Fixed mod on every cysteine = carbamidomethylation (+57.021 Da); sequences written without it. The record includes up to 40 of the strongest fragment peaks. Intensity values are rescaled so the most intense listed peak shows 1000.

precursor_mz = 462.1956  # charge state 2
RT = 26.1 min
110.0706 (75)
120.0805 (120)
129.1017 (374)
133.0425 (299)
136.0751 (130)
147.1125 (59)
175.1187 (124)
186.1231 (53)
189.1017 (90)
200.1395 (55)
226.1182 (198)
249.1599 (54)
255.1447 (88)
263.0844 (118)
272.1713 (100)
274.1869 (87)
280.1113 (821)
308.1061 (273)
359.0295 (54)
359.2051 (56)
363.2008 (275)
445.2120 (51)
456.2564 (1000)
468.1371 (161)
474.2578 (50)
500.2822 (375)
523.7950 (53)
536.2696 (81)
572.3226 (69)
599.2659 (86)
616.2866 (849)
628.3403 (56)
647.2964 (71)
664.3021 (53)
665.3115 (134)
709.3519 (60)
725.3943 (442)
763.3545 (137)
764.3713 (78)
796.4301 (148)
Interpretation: CFCPSPR [very high]
Modified residues: only the fixed ones
Chemical formula: C38H58N12O11S2
Theoretical neutral mass: 922.3789 Da
Precursor mass error: -2.5 ppm
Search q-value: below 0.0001
Protein's organism: Homo sapiens
Precursor neutral mass: 922.377 Da
Ions assigned:
ion	m/z
y4+	456.26
y5+	616.29
a2+	280.11
a1+	133.04
b2+	308.11
b3+	468.14
y6+	763.35
y1+	175.12
imm. F	120.08
y2+	272.17
y2-NH3+	255.14
y5-NH3+	599.27
y3+	359.21

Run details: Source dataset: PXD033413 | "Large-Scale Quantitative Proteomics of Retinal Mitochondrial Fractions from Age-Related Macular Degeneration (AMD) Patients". Sampled organism(s): Homo sapiens. The enzyme used for digestion was trypsin. Tandem mass spectra were obtained on Orbitrap Fusion Lumos.